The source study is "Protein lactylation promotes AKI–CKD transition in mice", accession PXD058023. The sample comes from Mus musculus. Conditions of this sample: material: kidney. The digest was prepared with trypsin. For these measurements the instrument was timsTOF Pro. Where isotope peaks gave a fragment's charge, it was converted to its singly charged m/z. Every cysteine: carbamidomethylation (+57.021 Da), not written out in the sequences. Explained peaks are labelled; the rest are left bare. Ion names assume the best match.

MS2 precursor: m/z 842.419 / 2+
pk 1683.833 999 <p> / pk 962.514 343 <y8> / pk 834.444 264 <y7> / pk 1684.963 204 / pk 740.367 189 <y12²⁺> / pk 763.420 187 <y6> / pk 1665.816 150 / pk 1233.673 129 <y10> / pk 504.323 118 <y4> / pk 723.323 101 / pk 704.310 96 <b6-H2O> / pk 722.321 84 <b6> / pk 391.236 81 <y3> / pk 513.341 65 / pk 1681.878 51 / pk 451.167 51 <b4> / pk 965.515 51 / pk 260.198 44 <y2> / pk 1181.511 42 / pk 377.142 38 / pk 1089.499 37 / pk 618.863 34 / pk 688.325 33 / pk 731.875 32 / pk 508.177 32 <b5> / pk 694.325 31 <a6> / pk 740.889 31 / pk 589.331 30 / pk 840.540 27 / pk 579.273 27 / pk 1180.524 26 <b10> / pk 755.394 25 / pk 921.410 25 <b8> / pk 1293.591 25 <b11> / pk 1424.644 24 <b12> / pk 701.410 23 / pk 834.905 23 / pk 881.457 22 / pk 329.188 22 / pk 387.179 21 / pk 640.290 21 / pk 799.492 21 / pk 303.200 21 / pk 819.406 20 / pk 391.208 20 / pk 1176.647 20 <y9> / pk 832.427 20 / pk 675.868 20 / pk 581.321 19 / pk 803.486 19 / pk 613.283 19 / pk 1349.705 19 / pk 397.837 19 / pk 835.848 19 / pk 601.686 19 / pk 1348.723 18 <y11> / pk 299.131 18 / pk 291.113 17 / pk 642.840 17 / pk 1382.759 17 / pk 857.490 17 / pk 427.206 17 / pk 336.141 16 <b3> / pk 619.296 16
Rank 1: GFMDGK(hib)QACVLMIK 0.90
Molecular formula: C73H122N18O21S3
Theoretical neutral mass: 1682.8194 Da
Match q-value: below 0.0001
Measured neutral mass: 1682.823 Da
Residues whose order the peaks leave open: G1-F2, C9-V10, I13-K14